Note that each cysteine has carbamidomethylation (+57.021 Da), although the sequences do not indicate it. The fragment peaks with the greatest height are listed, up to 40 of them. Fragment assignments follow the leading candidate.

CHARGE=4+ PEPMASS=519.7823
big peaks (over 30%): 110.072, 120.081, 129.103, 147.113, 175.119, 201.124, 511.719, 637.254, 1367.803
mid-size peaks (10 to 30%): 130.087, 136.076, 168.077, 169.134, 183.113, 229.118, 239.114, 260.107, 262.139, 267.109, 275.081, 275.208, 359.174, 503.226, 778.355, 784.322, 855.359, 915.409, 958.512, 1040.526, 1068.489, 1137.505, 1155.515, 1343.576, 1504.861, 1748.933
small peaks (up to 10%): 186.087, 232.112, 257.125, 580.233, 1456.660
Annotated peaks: 110.072 (imm(H)), 129.103 (y1-H2O), 130.087 (y1-NH3), 147.113 (y1), 201.124 (a2), 229.118 (b2), 275.208 (y2), 1367.803 (y12), 1504.861 (y13), 1748.933 (y15)
Sequences that fit:
1. VEVDEHPRPQTTIEGLKK [90%]
Mods: none
Theoretical neutral mass: 2075.1011 Da
Bond coverage: 6 of 17
Residues the ladder does not order: V1-E2, D4-E5, P7-L16

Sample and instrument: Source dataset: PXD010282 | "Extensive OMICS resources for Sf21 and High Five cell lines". Species in the dataset: Spodoptera frugiperda and Trichoplusia ni. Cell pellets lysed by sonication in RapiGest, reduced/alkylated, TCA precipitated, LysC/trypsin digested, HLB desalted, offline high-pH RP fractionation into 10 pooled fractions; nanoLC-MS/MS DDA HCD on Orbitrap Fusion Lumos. Conditions of this sample: strain: Sf21; material: cells; extract: tryptic peptides, high pH reversed-phase prefractionated; method: MaxQuant Andromeda peak list, HCD FTMS. Cleavage enzyme: trypsin. These are deconvoluted peaks, so an ion of higher charge, the precursor included, can appear at its 1+ m/z.